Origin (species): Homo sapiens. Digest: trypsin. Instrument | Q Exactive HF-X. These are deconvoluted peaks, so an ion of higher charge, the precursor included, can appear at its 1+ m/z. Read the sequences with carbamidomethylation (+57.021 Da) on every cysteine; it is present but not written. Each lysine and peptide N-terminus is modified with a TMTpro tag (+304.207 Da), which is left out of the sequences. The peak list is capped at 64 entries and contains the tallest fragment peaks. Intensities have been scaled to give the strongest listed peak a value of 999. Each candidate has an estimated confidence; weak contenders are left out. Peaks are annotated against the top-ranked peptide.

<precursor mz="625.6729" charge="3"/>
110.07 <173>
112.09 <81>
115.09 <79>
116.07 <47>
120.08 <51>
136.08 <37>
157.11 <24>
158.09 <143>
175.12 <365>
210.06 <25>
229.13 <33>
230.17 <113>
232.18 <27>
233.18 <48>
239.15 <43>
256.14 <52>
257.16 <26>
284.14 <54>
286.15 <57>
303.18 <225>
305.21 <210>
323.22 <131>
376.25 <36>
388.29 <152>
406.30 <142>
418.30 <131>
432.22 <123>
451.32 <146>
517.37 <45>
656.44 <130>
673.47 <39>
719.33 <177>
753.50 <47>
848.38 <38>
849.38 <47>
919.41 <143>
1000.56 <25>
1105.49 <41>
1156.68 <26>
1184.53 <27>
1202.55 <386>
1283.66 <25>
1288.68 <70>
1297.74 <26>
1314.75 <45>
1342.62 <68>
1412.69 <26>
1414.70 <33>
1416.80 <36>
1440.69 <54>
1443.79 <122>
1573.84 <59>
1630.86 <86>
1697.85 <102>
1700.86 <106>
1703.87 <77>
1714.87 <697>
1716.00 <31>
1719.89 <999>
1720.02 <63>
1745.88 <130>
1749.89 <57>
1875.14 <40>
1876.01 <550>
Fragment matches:
  175.12 y1 +R
  303.18 y3 +GA
  432.22 y4 +E
  719.33 y7 +GTE
  848.38 y8 +E
  919.41 y9 +A
  1105.49 y10 +W
  1202.55 y11 +P
  418.30 b1 +I
  517.37 b2 +V
  673.47 b3 +R
  1156.68 b7
  1314.75 b9 +GT
  1443.79 b10 +E
  157.11 y1-H2O
  158.09 y1-NH3
  229.13 y2-NH3
  286.15 y3-NH3
  1184.53 y11-H2O
  1440.69 y13-NH3
  656.44 b3-NH3
  753.50 b4-NH3
  112.09 imm. R-NH3
  305.21 intact tag
Potential peptides:
1. IVRPWAEGTEEGAR	high, 99%
Source protein: Protein OS-9 (OS9, Q13438)
Protein positions: 595-608
Order not shown by the fragments: G8-T9, G12-A13